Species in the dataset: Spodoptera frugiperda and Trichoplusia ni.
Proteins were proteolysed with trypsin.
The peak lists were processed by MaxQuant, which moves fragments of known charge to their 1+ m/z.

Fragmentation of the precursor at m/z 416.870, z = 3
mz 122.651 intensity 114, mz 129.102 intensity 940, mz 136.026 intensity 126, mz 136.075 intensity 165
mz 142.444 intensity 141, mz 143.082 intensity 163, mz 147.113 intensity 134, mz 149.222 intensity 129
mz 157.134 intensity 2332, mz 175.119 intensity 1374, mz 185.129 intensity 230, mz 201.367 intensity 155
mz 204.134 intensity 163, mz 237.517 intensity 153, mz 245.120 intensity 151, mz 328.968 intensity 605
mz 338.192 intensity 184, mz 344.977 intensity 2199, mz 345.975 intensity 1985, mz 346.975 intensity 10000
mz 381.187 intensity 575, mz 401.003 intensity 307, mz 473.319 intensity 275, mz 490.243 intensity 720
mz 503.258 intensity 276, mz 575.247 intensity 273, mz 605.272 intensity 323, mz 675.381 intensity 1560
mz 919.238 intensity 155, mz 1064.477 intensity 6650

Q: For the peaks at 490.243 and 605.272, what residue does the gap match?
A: The interval measures 115.029 and matches aspartate (D), residue mass 115.027.

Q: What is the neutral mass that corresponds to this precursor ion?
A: M = (m/z − 1.00728) × 3 = 1247.588 Da.

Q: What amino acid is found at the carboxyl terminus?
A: Arginine (R)

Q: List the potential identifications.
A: AISTDRDWER
Assignment confidence: 0.99

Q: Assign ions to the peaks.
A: 175.119 = y1, 490.243 = y3, 605.272 = y4, 381.187 = y5++, 1064.477 = y8, 185.129 = b2, 157.134 = a2

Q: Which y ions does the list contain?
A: y1, y3, y4, y5 and y8.

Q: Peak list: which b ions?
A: b2.

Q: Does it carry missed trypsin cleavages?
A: The number of missed sites is 1: after R6.

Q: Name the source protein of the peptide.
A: Protein virilizer (LOC113498227, A0A7E5W057, Trichoplusia ni), residues 331 to 340.